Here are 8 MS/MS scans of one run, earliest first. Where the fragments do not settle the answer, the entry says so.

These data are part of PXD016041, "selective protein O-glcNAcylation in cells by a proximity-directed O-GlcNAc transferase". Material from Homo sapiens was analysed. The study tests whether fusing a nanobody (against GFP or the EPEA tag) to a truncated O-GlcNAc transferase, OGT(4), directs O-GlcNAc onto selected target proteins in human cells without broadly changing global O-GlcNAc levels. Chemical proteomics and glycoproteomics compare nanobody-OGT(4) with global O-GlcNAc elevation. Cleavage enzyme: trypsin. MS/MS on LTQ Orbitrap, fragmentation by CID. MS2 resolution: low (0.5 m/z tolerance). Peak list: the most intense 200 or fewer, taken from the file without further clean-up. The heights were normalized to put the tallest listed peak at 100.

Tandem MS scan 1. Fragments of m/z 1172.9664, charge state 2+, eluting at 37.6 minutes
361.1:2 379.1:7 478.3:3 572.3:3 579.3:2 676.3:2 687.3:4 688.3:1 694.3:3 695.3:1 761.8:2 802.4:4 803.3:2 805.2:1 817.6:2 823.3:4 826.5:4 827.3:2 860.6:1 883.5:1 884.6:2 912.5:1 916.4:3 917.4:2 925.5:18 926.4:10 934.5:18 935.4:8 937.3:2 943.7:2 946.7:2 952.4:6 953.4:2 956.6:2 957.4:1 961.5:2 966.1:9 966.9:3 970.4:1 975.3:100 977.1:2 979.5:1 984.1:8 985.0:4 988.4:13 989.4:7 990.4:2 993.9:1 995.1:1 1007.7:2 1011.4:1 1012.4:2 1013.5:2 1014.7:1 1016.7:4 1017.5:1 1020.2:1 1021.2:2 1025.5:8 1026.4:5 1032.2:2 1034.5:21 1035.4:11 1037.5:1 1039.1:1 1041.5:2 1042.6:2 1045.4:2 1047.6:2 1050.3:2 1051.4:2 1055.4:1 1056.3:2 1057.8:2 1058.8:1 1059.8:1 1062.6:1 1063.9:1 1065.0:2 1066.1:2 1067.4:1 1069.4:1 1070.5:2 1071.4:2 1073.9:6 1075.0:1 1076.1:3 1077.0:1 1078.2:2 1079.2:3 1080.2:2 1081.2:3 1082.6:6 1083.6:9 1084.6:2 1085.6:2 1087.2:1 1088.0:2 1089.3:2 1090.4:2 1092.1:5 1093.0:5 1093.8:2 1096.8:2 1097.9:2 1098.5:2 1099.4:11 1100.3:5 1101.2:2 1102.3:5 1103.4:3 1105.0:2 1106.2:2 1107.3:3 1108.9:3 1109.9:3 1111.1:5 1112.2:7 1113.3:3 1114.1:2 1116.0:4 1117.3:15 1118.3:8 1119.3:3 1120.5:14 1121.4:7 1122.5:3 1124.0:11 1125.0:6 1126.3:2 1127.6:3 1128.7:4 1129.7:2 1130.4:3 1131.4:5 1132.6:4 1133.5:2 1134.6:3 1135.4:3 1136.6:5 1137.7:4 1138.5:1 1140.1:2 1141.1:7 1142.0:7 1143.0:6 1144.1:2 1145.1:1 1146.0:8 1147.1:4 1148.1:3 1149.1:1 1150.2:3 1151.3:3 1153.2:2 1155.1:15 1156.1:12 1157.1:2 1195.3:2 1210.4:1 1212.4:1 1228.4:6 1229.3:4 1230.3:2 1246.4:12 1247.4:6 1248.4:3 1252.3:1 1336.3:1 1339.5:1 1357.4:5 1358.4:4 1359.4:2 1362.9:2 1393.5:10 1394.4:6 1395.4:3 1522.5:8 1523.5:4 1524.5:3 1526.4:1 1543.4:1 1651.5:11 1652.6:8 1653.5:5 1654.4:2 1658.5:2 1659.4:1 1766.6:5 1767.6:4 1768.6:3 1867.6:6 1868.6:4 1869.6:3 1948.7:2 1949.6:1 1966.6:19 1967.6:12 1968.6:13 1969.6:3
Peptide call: [TMT6plex]-SGPTDDGEEEM[Oxidation]EEDTVTN[Deamidated]GS
Match confidence: high, 98%
Modifications: a TMT 6/10/11-plex tag on the N-terminus, oxidation on M11 and deamidation on N18
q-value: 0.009
Ion assignments:
mz,ion
379.1,y4
572.3,b4
579.3,y6
676.3,y7-H2O
687.3,b5
688.3,b5 isotope
694.3,y7
695.3,y7 isotope
802.4,b6
803.3,b6 isotope
823.3,y8
952.4,y9
953.4,y9 isotope
988.4,b8
989.4,b8 isotope
1081.2,y10-H2O
1099.4,b9-H2O or y10
1117.3,b9
1118.3,b9 isotope
1246.4,b10
1247.4,b10 isotope
1357.4,y12
1358.4,y12 isotope
1393.5,b11
1394.4,b11 isotope
1522.5,b12
1523.5,b12 isotope
1651.5,b13
1652.6,b13 isotope
1766.6,b14
1767.6,b14 isotope
1867.6,b15
1868.6,b15 isotope
1948.7,b16-H2O
1949.6,b16-H2O isotope
1966.6,b16
1967.6,b16 isotope

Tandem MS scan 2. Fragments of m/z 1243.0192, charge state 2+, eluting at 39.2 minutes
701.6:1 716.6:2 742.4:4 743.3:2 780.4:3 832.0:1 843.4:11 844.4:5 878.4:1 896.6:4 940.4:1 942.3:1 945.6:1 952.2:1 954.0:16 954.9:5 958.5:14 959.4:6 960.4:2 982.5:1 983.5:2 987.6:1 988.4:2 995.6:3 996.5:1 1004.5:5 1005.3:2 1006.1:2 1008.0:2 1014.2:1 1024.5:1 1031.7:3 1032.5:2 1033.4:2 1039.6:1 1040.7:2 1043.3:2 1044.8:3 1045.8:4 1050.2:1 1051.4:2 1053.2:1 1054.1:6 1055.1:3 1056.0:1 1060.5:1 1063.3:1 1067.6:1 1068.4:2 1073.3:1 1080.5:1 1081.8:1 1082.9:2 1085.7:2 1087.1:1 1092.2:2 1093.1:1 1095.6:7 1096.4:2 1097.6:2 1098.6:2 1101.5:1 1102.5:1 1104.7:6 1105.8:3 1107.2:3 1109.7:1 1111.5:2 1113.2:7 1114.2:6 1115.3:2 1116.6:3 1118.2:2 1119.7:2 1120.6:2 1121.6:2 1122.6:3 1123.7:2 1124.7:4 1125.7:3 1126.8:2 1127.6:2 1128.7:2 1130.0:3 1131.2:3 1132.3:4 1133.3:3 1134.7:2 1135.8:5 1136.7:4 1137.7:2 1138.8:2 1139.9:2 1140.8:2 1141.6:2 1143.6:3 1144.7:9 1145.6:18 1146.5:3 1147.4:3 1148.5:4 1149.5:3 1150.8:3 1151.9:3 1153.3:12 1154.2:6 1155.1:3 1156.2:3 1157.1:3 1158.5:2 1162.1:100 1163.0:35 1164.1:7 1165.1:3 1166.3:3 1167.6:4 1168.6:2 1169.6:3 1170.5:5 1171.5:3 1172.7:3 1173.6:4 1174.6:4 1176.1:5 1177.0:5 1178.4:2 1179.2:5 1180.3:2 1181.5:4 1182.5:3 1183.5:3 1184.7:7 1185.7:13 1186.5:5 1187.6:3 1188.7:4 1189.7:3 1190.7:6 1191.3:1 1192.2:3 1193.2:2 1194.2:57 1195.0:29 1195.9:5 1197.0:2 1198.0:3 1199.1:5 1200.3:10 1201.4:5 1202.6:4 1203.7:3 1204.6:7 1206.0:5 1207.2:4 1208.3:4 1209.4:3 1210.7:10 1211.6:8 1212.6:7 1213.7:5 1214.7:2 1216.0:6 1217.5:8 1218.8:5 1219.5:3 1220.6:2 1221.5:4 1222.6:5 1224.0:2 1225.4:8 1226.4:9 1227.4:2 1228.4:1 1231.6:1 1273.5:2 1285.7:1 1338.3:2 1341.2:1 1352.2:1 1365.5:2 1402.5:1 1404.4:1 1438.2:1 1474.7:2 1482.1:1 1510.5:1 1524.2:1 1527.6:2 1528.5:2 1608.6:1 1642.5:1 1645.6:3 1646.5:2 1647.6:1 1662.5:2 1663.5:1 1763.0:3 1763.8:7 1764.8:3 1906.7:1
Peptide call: [TMT6plex]-RSGPTDDGEEEMEEDTVTN[Deamidated]GS
Match confidence: fairly high, 95%
Modifications: a TMT 6/10/11-plex tag on the N-terminus and deamidation on N19
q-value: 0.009
Ion assignments:
mz,ion
843.4,b6
844.4,b6 isotope
954.0,b15++
958.5,b7
959.4,b7 isotope
1116.6,a9
1144.7,b9
1153.3,b19-H2O++
1162.1,b19++
1527.6,y14
1528.5,y14 isotope

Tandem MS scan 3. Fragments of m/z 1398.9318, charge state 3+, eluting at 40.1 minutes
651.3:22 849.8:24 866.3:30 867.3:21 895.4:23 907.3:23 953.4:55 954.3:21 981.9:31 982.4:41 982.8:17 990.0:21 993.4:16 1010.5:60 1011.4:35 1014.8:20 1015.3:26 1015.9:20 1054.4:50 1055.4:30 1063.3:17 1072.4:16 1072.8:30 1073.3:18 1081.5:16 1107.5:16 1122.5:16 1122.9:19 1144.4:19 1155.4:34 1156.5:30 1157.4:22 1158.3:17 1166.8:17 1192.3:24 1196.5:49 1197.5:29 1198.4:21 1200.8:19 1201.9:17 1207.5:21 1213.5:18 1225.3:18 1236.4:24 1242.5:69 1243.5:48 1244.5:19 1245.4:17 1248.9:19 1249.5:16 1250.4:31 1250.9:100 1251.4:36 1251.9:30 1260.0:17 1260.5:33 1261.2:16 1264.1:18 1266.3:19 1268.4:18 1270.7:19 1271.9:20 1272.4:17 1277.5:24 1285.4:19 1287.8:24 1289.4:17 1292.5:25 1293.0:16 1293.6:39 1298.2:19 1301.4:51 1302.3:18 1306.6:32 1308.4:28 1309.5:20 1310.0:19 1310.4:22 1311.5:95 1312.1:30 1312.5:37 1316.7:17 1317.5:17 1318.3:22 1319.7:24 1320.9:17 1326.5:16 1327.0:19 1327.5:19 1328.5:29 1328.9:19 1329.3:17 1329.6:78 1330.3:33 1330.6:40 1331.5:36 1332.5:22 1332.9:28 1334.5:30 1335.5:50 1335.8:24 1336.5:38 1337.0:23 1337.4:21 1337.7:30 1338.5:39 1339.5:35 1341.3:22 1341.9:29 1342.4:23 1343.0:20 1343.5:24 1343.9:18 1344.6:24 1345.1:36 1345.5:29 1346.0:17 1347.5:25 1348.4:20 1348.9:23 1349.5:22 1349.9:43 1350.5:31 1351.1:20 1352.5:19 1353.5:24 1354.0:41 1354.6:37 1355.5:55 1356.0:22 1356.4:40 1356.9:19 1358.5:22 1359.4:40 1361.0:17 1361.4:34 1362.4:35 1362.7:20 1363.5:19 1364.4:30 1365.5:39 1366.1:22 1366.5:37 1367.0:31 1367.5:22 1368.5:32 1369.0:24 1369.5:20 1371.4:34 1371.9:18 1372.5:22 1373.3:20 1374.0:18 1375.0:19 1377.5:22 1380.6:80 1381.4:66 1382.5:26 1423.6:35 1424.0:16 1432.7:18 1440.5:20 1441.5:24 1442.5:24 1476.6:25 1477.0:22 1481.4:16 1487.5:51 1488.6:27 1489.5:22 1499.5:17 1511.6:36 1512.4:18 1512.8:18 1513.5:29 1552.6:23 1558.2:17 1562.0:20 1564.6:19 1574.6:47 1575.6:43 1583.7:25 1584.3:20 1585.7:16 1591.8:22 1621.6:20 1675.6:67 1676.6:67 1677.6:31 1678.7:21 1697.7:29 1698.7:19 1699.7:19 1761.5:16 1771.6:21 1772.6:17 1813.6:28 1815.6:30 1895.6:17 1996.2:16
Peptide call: [TMT6plex]-LHSAEQDADDEAADDTDDTSSVTSSASSTTSSQSGSGTSR picked at isotope +2
Match confidence: low, 55%
Not ruled out: [TMT6plex]-LHSAEQ[Deamidated]DADDEAADDTDDTSSVTSSASSTTSSQSGSGTSR picked at isotope +1 (low, 45%)
Deamidation and a 13C precursor both add about 1 Da.
Ion assignments, assuming the first:
mz,ion
866.3,y9
867.3,y9 isotope
895.4,b6
953.4,y10
954.3,y10 isotope
993.4,b7-NH3
1010.5,b7
1011.4,b7 isotope
1014.8,b17++
1054.4,y11
1055.4,y11 isotope
1072.4,b18++
1081.5,b8
1122.9,b19++
1155.4,y12
1156.5,y12 isotope
1196.5,b9
1197.5,b9 isotope
1242.5,y13
1243.5,y13 isotope
1310.0,b23++
1311.5,b10
1329.6,y14
1354.0,b24++
1432.7,b26++ or y30-H2O++
1440.5,b11
1441.5,y30++
1487.5,y16
1488.6,y16 isotope
1511.6,b12
1512.4,b12 isotope
1564.6,b13-H2O
1574.6,y17
1575.6,y17 isotope
1675.6,y18
1676.6,y18 isotope
1697.7,b14
1698.7,b14 isotope
1813.6,y37++
1815.6,b34++

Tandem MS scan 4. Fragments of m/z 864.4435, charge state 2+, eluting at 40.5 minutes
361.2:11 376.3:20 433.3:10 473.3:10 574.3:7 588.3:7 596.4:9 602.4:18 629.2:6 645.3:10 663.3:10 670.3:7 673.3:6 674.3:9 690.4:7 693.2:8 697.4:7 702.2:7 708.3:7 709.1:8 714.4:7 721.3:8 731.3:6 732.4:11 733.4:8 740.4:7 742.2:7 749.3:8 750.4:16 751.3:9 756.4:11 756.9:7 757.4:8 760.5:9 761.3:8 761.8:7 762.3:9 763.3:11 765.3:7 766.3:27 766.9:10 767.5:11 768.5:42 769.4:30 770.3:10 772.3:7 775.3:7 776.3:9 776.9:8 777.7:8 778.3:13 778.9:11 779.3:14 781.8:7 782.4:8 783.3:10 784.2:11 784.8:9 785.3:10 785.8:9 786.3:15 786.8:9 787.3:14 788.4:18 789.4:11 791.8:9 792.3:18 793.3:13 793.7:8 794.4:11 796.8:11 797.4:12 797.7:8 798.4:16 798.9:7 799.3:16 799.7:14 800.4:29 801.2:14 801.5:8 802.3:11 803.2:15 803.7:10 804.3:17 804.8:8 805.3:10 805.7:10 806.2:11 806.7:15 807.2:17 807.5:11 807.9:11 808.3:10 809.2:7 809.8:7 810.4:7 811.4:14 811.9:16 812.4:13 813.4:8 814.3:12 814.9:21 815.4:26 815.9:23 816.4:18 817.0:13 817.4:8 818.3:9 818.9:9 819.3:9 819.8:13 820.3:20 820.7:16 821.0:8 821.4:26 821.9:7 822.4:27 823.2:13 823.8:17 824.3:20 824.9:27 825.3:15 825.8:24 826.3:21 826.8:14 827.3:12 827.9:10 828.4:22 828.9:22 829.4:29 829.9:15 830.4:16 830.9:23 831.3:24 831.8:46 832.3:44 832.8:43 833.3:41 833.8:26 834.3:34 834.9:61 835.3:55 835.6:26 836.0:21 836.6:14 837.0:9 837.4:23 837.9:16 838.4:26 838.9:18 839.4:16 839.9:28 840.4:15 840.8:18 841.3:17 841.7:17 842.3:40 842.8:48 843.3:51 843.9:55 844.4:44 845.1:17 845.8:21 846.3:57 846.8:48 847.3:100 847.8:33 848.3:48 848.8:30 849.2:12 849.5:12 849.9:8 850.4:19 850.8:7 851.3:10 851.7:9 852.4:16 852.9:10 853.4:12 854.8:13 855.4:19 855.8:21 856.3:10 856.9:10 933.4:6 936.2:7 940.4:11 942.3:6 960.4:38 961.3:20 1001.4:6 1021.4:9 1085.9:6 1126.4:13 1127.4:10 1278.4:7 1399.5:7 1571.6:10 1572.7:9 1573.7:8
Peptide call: not identified

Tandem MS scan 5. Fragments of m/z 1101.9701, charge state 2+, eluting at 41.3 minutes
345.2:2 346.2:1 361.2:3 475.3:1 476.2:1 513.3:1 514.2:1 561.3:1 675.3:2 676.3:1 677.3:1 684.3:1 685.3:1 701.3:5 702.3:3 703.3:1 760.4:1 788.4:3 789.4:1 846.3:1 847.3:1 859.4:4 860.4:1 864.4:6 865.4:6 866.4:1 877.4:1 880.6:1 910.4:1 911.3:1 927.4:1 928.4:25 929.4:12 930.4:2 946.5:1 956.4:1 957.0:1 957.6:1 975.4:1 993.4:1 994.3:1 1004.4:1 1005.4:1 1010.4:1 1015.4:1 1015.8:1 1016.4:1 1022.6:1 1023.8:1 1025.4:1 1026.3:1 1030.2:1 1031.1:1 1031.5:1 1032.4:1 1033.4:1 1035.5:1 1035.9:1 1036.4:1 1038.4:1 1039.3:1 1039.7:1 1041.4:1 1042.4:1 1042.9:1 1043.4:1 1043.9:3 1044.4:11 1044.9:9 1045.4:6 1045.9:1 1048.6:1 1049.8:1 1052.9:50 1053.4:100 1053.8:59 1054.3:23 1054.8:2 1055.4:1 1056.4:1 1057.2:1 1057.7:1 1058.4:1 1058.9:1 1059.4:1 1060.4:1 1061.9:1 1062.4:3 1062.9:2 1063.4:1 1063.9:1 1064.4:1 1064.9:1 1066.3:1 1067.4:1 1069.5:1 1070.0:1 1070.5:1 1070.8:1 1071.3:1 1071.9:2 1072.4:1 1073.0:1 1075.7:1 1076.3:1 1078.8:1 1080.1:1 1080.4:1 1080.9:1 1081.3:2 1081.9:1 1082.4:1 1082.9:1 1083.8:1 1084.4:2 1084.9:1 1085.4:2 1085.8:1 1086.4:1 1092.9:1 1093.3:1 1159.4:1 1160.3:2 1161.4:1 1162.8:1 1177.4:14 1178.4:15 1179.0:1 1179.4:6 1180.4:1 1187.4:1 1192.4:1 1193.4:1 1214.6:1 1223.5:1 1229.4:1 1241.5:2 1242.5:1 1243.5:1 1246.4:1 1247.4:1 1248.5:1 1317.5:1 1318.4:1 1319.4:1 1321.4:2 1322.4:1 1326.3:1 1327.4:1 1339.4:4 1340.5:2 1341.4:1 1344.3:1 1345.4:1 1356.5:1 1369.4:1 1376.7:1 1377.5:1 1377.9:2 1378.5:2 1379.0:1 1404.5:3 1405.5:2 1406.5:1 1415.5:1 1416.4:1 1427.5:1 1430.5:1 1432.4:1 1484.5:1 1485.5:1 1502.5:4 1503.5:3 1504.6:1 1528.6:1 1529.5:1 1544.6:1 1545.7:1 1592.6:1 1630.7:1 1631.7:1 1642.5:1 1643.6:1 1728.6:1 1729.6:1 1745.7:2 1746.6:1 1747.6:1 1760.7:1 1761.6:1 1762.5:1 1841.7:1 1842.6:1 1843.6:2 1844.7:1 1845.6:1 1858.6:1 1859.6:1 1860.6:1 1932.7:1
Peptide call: [TMT6plex]-DSENLAS[Phospho]PSEYPENGER
Match confidence: high, 99%
Modifications: a TMT 6/10/11-plex tag on the N-terminus and phosphorylation on S7
Ion assignments:
mz,ion
361.2,y3
701.3,y6
788.4,b5
789.4,b5 isotope
859.4,b6
860.4,b6 isotope
864.4,y7
928.4,b7-H3PO4
929.4,b7-H3PO4 isotope
1053.4,precursor-H3PO4++
1062.4,y9-H2O
1177.4,y10
1321.4,b10-H2O
1322.4,b10-H2O isotope
1339.4,b10
1340.5,b10 isotope
1404.5,b11-H3PO4
1405.5,b11-H3PO4 isotope
1502.5,b11
1503.5,b11 isotope

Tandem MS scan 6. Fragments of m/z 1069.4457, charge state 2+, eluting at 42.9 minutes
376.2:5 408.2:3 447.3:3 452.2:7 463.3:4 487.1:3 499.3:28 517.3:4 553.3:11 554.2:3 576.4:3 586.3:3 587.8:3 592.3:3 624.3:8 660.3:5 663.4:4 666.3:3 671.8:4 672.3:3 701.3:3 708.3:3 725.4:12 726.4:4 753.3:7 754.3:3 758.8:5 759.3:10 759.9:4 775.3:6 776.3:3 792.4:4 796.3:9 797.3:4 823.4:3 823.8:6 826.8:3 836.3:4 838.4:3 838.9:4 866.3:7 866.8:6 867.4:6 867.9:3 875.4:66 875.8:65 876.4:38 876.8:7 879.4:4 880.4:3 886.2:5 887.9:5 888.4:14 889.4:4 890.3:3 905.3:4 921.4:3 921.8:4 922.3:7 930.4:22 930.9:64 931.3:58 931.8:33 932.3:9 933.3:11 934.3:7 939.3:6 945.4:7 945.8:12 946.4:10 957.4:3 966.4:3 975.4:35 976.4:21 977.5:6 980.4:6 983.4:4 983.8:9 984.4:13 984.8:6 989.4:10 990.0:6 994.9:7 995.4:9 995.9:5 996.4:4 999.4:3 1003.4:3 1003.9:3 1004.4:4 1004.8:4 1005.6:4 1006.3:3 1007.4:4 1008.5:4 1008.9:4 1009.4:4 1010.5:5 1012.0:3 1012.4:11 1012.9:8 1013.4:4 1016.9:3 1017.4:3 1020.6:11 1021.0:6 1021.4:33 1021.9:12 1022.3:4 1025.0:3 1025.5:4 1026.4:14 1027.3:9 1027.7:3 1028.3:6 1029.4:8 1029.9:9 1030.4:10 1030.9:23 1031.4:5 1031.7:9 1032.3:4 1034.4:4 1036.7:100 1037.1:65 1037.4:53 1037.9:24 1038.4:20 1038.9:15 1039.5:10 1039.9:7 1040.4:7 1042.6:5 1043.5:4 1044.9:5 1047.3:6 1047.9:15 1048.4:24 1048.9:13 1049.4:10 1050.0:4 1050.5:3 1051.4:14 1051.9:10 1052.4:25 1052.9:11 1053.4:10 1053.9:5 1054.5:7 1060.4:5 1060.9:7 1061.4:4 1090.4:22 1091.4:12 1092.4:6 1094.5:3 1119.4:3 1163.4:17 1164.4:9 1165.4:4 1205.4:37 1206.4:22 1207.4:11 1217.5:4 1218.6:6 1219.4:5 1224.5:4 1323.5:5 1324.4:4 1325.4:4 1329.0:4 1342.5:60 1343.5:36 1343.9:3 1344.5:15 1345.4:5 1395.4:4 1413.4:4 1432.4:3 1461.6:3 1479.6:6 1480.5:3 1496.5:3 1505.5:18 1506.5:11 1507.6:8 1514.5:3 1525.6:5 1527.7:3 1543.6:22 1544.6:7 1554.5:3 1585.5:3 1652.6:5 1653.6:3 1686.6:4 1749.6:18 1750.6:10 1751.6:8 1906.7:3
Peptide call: MEQPFYHDDSYTATGYGR
Match confidence: high, 99%
Modifications: none
Ion assignments:
mz,ion
452.2,y4
553.3,y5
554.2,y5 isotope
624.3,y6
725.4,y7
726.4,y7 isotope
796.3,b6
797.3,b6 isotope
875.4,y15++
888.4,y8
889.4,y8 isotope
905.3,a7
933.3,b7
934.3,b7 isotope
957.4,y9-H2O
975.4,y9
976.4,y9 isotope
1030.4,b8-H2O
1048.4,b8
1090.4,y10
1091.4,y10 isotope
1163.4,b9
1164.4,b9 isotope
1205.4,y11
1206.4,y11 isotope
1342.5,y12
1343.5,y12 isotope
1413.4,b11
1505.5,y13
1506.5,y13 isotope
1514.5,b12
1585.5,b13
1652.6,y14
1653.6,y14 isotope
1686.6,b14
1749.6,y15
1750.6,y15 isotope
1906.7,b16

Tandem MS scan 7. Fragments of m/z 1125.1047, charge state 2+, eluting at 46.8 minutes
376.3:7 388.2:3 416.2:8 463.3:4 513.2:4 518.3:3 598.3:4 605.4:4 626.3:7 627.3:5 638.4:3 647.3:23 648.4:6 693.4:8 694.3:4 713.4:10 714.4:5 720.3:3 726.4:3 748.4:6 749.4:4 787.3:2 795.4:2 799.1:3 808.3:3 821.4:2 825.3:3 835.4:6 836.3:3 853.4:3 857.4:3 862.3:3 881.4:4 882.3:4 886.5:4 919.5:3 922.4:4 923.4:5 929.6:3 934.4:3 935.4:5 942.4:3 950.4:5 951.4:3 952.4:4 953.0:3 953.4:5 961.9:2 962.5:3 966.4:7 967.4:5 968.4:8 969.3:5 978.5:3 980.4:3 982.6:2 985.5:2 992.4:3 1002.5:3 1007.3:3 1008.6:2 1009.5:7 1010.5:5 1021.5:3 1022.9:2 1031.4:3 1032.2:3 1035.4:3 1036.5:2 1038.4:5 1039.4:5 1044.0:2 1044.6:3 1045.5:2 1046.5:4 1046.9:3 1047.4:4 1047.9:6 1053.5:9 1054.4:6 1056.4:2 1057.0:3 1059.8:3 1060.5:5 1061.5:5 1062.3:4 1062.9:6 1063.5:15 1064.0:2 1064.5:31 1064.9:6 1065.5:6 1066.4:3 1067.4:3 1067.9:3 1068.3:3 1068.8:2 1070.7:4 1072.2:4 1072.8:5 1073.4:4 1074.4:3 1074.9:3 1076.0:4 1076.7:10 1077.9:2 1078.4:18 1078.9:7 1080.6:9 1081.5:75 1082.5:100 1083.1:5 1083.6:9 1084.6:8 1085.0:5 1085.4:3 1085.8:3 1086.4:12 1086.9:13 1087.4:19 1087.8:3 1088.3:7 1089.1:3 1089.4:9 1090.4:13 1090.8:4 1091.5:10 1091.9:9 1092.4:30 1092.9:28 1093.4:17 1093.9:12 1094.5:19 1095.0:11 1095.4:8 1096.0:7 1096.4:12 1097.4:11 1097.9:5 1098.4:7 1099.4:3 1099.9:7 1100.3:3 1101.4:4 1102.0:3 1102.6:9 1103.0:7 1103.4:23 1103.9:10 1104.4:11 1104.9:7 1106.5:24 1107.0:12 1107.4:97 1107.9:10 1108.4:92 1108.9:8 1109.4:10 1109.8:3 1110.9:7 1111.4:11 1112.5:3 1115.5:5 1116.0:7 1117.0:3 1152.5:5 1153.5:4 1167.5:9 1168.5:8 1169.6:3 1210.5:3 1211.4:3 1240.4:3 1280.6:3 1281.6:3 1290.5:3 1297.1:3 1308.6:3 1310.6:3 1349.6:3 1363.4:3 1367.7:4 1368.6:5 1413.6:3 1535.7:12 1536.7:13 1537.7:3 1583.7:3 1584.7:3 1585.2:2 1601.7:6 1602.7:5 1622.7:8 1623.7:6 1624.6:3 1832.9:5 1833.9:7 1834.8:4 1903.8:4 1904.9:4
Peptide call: [TMT6plex]-DAPISPASIASSSSTPSSK[TMT6plex] picked at isotope +1
Match confidence: high, 99%
Modifications: a TMT 6/10/11-plex tag on the N-terminus and a TMT 6/10/11-plex tag on K19
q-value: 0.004
Ion assignments:
mz,ion
376.3,y1
388.2,a2
416.2,b2
463.3,y2
513.2,b3
598.3,a4
626.3,b4
647.3,y4
648.4,y4 isotope
713.4,b5
714.4,b5 isotope
748.4,y5
749.4,y5 isotope
835.4,y6
836.3,y6 isotope
853.4,a7
881.4,b7
922.4,y7
950.4,b8-H2O
951.4,b8-H2O isotope
968.4,b8
969.3,b8 isotope
1009.5,y8
1010.5,y8 isotope
1053.5,a9
1063.5,b9-H2O
1078.4,y9-H2O
1081.5,b9
1096.4,y9
1152.5,b10
1153.5,b10 isotope
1167.5,y10
1168.5,y10 isotope
1280.6,y11
1281.6,y11 isotope
1308.6,b12-H2O
1367.7,y12
1413.6,b13
1535.7,y14
1536.7,y14 isotope
1583.7,b15-H2O
1601.7,b15
1602.7,b15 isotope
1622.7,y15
1623.7,y15 isotope
1832.9,y17

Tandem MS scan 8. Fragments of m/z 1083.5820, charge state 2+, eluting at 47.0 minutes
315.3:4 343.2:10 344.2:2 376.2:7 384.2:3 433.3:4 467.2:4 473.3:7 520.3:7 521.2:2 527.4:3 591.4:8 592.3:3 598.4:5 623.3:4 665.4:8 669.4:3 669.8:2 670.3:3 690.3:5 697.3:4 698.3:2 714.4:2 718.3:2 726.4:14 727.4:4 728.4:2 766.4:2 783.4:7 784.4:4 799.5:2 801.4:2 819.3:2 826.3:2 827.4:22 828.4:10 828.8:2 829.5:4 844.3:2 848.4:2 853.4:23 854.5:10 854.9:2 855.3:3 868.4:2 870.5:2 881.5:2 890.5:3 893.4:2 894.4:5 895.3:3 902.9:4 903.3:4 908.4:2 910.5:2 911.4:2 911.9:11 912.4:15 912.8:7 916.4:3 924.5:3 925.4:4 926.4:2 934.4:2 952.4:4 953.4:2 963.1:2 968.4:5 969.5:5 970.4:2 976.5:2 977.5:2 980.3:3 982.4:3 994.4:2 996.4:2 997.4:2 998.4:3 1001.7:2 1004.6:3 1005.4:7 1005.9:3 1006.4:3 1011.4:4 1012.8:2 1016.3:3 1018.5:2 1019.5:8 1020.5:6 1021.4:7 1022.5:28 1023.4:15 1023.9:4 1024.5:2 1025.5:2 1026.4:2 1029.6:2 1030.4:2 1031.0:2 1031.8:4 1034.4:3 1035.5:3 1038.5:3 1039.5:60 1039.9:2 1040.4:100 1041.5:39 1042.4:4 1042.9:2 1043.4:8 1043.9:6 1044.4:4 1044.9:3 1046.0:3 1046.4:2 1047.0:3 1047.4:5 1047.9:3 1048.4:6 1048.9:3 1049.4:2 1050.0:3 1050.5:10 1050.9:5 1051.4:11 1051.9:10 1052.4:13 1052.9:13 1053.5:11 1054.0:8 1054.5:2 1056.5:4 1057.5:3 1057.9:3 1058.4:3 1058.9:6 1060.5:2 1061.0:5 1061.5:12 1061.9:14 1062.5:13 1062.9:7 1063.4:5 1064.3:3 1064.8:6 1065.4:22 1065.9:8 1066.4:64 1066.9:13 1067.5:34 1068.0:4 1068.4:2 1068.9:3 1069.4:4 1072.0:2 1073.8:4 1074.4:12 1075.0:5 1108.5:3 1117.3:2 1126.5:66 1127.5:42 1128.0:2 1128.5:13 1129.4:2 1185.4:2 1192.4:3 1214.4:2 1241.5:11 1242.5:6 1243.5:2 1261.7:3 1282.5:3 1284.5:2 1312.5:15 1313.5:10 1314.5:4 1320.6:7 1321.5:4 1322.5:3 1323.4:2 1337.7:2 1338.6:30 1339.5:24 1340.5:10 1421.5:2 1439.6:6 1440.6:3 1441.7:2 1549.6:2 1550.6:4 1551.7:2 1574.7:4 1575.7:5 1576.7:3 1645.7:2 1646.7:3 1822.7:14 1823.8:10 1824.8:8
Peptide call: [TMT6plex]-LPSAQTPN[Deamidated]GTDYVASGK[TMT6plex] picked at isotope +1
Match confidence: fairly high, 90%
Modifications: a TMT 6/10/11-plex tag on the N-terminus, deamidation on N8 and a TMT 6/10/11-plex tag on K17
Ion assignments:
mz,ion
315.3,a1
343.2,b1
376.2,y1
433.3,y2
520.3,y3
521.2,y3 isotope
591.4,y4
592.3,y4 isotope
598.4,b4
690.3,y5
726.4,b5
727.4,b5 isotope
827.4,b6
828.4,b6 isotope
853.4,y6
854.5,y6 isotope
912.4,y16++
924.5,b7
968.4,y7
1022.5,b8-NH3
1023.4,b8-NH3 isotope
1039.5,b8
1052.4,y8-NH3
1069.4,y8
1108.5,y9-H2O
1126.5,y9
1127.5,y9 isotope
1241.5,y10
1242.5,y10 isotope
1312.5,b11
1313.5,b11 isotope
1320.6,y11-H2O
1338.6,y11
1339.5,y11 isotope
1439.6,y12
1440.6,y12 isotope
1574.7,b13
1645.7,b14
1646.7,b14 isotope
1822.7,y16
1823.8,y16 isotope